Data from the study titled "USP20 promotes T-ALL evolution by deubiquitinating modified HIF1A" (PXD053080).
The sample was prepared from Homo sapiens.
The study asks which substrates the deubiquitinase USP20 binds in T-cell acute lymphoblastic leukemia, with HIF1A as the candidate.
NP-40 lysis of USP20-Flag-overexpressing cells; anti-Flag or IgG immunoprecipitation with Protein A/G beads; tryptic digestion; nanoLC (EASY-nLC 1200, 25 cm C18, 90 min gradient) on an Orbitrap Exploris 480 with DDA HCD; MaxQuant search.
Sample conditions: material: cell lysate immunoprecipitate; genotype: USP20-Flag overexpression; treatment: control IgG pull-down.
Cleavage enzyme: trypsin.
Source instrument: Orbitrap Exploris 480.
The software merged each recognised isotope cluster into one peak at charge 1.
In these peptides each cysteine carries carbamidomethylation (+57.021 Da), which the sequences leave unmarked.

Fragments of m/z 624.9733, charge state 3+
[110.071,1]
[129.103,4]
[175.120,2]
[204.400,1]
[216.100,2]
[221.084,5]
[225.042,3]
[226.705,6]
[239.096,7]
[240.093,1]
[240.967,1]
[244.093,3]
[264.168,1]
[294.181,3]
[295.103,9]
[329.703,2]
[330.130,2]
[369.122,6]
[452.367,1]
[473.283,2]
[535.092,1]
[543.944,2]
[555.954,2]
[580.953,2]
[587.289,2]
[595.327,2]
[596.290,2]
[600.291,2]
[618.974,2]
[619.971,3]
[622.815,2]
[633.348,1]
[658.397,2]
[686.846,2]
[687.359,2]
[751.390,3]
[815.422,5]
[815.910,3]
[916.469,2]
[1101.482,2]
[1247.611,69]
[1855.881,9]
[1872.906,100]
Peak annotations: 175.120: y_1, 216.100: a_2, 244.093: b_2, 329.703: y_6^2, 473.283: y_4, 543.944: y_14^3, 587.289: y_10^2, 618.974: precursor-H2O^3, 622.815: y_11^2, 658.397: y_6, 815.422: y_14^2, 916.469: y_8, 1872.906: precursor
Ranking:
* NEEQKAEQEEGKVAQR, probability 90%
Modifications: none | Elemental formula: C75H125N25O31 | Error: +0.4 ppm | Cleavages seen: 7 of 15 | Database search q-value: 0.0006 | Precursor neutral mass: 1871.898 Da | Order not shown by the fragments: N1-E2, E3-K5, E7-Q8, G11-K12, V13-Q15